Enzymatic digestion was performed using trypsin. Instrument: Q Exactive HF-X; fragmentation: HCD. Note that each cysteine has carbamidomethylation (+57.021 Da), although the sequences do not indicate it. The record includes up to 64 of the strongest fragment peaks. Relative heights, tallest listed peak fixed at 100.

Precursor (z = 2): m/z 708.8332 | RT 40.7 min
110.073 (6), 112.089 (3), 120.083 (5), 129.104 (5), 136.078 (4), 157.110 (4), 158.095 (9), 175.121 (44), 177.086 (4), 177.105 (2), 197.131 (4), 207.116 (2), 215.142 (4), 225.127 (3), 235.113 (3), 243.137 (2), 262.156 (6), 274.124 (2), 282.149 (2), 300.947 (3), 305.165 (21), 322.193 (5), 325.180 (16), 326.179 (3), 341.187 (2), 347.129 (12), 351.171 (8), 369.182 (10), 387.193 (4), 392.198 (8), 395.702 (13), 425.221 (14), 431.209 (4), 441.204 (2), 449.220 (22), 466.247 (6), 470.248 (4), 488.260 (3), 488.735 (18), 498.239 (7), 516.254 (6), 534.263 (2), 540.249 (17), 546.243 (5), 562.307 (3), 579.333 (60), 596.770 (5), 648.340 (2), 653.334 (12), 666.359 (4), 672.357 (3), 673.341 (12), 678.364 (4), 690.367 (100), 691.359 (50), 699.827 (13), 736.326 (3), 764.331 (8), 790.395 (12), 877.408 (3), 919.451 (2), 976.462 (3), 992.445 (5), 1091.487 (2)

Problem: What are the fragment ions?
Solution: y1+ at 175.12 | y2+ at 262.16 | y3+ at 425.22 | y4+ at 540.25 | y5+ at 653.33 | y6+ at 790.40 | y6++ at 395.70 | y8+ at 976.46 | y8++ at 488.74 | y9+ at 1091.49 | y9++ at 546.24 | y10++ at 596.77 | b2+ at 225.13 | b3+ at 326.18 | b4+ at 441.20 | b7+ at 764.33 | b8+ at 877.41 | b9+ at 992.45 | y1-H2O+ at 157.11 | y1-NH3+ at 158.10 | b2-H2O+ at 207.12 | a2+ at 197.13 | prec-H2O++ at 699.83 | int(LTDG) at 387.19 | immonium H at 110.07 | immonium R-NH3 at 112.09 | immonium Y at 136.08

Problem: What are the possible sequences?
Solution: [Gln->pyro-Glu]-QLTDGEHIDYSR, very high, 99%

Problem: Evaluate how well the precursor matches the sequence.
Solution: Calc. m/z 708.8231, error +14.2 ppm.

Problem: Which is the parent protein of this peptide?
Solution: Ribosome biogenesis GTPase A (ylqF, A0A1D2LWK7, Brochothrix thermosphacta), residues 245 to 256.

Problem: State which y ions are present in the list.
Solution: y1, y2, y3, y4, y5, y6, y8, y9 and y10.